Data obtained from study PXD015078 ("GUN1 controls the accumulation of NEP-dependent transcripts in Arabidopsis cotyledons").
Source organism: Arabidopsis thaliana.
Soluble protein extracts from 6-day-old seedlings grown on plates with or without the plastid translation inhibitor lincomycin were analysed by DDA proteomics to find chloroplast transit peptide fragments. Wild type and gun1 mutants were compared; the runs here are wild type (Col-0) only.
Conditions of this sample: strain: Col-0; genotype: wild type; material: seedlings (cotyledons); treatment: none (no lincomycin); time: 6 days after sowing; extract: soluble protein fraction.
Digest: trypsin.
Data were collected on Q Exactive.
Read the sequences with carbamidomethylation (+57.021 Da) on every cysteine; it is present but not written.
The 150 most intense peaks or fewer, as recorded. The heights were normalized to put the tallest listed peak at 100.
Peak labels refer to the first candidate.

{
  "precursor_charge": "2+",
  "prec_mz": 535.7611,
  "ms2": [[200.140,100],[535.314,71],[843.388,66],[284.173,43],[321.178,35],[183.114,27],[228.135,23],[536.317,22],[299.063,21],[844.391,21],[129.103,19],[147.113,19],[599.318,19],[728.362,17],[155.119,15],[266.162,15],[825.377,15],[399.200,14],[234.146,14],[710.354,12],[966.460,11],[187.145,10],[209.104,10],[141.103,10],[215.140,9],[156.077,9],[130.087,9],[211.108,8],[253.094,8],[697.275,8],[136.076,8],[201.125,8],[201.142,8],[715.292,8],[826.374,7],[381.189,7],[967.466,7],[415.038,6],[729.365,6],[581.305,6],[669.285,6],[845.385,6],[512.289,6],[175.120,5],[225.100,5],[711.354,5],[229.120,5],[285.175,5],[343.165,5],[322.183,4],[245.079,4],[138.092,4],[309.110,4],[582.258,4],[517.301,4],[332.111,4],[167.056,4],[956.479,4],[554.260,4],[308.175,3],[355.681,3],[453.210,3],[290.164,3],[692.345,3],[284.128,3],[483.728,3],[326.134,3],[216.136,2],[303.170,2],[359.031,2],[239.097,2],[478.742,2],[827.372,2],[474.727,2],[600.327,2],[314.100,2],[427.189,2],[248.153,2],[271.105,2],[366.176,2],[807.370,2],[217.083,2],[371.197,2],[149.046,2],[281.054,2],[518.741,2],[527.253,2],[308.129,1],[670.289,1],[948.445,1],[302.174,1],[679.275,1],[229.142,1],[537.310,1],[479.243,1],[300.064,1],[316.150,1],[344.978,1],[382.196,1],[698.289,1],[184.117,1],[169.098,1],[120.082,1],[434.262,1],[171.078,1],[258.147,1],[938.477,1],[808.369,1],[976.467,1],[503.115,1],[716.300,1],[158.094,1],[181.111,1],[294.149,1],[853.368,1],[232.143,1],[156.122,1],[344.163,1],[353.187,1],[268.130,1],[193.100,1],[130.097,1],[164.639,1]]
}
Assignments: {"129.103": "y1-H2O", "130.087": "y1-NH3", "147.113": "y1", "183.114": "int. SI-H2O", "184.117": "int. SI-H2O M+1", "200.140": "a2", "201.125": "int. SI", "201.142": "a2 M+1", "211.108": "b2-NH3", "217.083": "int. ES", "225.100": "int. DH-CO", "228.135": "b2", "229.120": "int. LD", "245.079": "int. DE", "253.094": "int. DH", "266.162": "y2-H2O", "284.173": "y2", "285.175": "y2 M+1", "314.100": "int. DES-H2O", "316.150": "int. SID", "326.134": "b3-NH3", "332.111": "int. DES", "343.165": "b3", "355.681": "y6-H2O²⁺", "366.176": "int. IDH", "381.189": "y3-H2O", "382.196": "y3-H2O M+1", "399.200": "y3", "453.210": "int. SIDH", "478.742": "y8²⁺", "479.243": "y8²⁺ M+1", "512.289": "y4", "527.253": "p-NH3²⁺", "581.305": "y5-H2O", "599.318": "y5", "600.327": "y5 M+1", "710.354": "y6-H2O", "711.354": "y6-H2O M+1", "728.362": "y6", "729.365": "y6 M+1", "825.377": "y7-H2O", "826.374": "y7-H2O M+1", "827.372": "y7-H2O M+2", "843.388": "y7", "844.391": "y7 M+1", "956.479": "y8"}
Rank 1: NLDESIDHK
Certainty: 0.99
PTMs: none
Elemental formula: C44H71N13O18
Theoretical neutral mass: 1069.5040 Da
Precursor error: +3.4 ppm
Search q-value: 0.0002
Precursor neutral mass: 1069.508 Da
Residues the ladder does not order: none